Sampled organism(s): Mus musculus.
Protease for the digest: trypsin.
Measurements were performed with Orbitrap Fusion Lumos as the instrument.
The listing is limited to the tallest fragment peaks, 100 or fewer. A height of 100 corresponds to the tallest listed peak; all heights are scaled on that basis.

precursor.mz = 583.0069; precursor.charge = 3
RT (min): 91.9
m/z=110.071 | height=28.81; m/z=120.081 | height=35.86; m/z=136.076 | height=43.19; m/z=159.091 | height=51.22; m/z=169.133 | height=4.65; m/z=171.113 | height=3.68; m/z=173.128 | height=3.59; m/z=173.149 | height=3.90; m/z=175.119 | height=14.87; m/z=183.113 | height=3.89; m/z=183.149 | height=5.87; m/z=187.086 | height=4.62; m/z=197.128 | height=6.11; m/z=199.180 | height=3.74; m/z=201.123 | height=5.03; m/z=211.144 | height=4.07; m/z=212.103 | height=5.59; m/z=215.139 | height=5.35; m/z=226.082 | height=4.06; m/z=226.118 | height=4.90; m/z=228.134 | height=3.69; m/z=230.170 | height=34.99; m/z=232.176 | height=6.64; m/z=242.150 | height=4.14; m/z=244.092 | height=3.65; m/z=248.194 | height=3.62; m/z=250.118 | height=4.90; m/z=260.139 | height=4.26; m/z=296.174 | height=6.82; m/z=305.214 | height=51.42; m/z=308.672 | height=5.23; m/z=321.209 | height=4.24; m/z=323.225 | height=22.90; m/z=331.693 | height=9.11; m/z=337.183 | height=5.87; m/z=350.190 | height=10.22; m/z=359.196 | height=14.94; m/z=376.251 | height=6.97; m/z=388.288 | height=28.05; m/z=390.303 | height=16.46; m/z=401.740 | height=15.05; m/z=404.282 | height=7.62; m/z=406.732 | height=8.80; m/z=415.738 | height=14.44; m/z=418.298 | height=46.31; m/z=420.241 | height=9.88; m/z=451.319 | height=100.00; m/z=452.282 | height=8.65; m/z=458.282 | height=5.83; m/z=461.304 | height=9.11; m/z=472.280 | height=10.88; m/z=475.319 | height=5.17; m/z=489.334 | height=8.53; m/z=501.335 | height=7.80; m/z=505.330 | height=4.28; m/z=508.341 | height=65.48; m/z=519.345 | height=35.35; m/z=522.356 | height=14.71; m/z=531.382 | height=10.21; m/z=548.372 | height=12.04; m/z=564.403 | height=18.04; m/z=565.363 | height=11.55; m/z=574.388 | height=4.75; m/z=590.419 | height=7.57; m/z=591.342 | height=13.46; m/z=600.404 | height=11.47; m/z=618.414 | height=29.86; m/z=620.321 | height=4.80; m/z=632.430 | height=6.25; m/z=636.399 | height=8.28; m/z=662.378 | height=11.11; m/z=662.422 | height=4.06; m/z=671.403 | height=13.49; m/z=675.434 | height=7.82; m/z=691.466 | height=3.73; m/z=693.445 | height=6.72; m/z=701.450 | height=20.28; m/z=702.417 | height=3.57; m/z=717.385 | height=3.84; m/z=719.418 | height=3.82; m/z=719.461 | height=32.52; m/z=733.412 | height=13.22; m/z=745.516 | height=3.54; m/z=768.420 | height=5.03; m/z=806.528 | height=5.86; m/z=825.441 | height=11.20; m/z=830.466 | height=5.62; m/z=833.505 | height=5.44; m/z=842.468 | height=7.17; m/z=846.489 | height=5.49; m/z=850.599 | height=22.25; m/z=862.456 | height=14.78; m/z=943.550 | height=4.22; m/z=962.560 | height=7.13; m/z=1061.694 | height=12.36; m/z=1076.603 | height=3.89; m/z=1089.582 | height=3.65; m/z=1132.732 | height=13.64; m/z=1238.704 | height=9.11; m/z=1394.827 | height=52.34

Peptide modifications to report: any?
Yes, modified as follows: a TMTpro tag on the N-terminus and a TMTpro tag on K10.

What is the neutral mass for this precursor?
1745.999 Da, the result of (m/z minus 1.00728) times 3.

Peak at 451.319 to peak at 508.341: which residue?
Observed difference: 57.022. Matching residue: glycine (G). Residue mass: 57.021.

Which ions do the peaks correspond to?
ion	m/z
y1	451.319
y2	508.341
y3	671.403
y5	842.468
b1	418.298
b2	519.345
b3	618.414
b4	719.461
b6	962.560
b7	1076.603
y4-NH3	768.420
y5-NH3	825.441
b2-H2O	501.335
b3-H2O	600.404
b4-H2O	701.450
a1	390.303
a3	590.419
a4	691.466
imm(Y)	136.076
imm(W)	159.091
intact tag	305.214

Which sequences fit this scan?
[TMTpro]-ITVTWGNYGK[TMTpro] (prob. 99%)